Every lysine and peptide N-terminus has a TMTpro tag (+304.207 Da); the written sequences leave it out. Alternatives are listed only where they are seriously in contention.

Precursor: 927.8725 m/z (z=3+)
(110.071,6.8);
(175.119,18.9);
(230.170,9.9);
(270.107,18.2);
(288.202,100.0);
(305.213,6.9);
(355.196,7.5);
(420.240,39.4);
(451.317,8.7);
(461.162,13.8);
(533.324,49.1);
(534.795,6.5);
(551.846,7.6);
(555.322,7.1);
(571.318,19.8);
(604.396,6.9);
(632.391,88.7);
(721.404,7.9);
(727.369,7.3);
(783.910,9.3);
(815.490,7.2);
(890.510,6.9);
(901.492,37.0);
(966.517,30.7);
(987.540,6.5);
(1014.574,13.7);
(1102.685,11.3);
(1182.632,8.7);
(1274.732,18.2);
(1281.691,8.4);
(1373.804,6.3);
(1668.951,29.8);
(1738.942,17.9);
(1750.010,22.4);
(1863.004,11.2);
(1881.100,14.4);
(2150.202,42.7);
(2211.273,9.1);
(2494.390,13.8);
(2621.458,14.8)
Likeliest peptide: DIVPGDIVE[Dehydrated]IAVGDKVPADIR [0.85] / something else [0.15]
PTMs: dehydration on E9
Theoretical neutral mass: 2780.5933 Da
Bond coverage: 12 of 20
Protein match: Sarcoplasmic/endoplasmic reticulum calcium ATPase 2 (Atp2a2, O55143)
Residues: 144-164
Species: Mus musculus
Precursor neutral mass: 2780.596 Da
Fragment ions: y1 = 175.119, internal-PGD = 270.107, y2 = 288.202, whole tag = 305.213, b1 = 420.240, b2 = 533.324, y7²⁺ = 551.846, y5 = 571.318, a3 = 604.396, b3 = 632.391, b6 = 901.492, b7 = 1014.574, y7 = 1102.685, y9 = 1274.732, y10 = 1373.804, y13 = 1668.951, y14-H2O = 1750.010, y15 = 1881.100, y18 = 2150.202, b16 = 2211.273, b19 = 2494.390

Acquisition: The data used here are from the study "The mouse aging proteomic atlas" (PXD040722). Source organism: Mus musculus. Conditions of this sample: strain: C57BL/6J; genotype: wild type; mixed in run: ages 6, 15, 24 and 30 months. Cleaved with trypsin. The instrument in this experiment was Orbitrap Fusion Lumos.